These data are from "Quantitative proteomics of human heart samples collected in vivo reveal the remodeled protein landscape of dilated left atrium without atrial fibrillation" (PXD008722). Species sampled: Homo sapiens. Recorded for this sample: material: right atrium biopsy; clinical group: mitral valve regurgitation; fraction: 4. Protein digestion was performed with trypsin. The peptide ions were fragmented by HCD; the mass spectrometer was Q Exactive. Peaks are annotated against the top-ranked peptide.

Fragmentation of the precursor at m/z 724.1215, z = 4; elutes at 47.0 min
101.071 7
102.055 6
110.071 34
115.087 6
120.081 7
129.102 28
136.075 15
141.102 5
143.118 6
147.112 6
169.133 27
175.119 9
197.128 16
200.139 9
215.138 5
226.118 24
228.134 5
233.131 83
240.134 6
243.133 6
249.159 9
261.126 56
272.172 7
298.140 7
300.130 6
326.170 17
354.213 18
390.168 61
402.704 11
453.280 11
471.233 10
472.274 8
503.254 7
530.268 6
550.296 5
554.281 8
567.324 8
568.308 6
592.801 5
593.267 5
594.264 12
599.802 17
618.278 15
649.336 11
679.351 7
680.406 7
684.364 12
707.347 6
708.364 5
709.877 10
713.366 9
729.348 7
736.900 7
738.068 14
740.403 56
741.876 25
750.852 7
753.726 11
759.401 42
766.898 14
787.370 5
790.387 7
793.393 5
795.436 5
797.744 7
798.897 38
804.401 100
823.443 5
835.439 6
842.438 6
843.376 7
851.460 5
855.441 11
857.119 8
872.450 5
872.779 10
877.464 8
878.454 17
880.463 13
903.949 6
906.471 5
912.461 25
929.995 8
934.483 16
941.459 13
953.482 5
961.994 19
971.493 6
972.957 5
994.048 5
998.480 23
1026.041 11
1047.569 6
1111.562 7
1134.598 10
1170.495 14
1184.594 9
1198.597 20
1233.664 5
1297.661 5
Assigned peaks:
175.119 y1+
594.264 y6+
707.347 y7+
804.401 y8+
402.704 y8++
941.459 y9+
471.233 y9++
998.480 y10+
1111.562 y11+
1198.597 y12+
599.802 y12++
713.366 y15++
741.876 y16++
855.441 y18++
912.461 y19++
961.994 y20++
1026.041 y21++
684.364 y21+++
759.401 y23+++
797.744 y24+++
878.454 y26+++
261.126 b2+
390.168 b3+
503.254 b4+
618.278 b5+
971.493 b8+
1184.594 b10+
592.801 b10++
649.336 b11++
798.897 b15++
530.268 y6-CH4SO+
740.403 y8-CH4SO+
787.370 y8-NH3+
877.464 y9-CH4SO+
934.483 y10-CH4SO+
1047.569 y11-CH4SO+
1134.598 y12-CH4SO+
1233.664 y13-CH4SO+
709.877 y16-CH4SO++
823.443 y18-CH4SO++
880.463 y19-CH4SO++
903.949 y19-NH3++
929.995 y20-CH4SO++
994.048 y21-CH4SO++
197.128 b2-CH4SO+
326.170 b3-CH4SO+
554.281 b5-CH4SO+
953.482 b8-H2O+
790.387 b15-NH3++
233.131 a2+
200.139 internal NI-CO
215.138 internal LE-CO
226.118 internal PQ
228.134 internal NI
243.133 internal LE
300.130 internal NGGA
354.213 internal PQK
453.280 internal PQKV
567.324 internal PQKVN
680.406 internal PQKVNI
101.071 immonium Q
102.055 immonium E
110.071 immonium H
Possible peptides:
1. M(ox)LEIDPQKVNINGGAVSLGHPIGM(ox)SGAR	0.99
Molecular formula: C122H205N37O40S2
Theoretical neutral mass: 2892.4586 Da
Bond coverage: 20 of 27
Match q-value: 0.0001
Protein: Acetyl-CoA acetyltransferase, mitochondrial (ACAT1, P24752)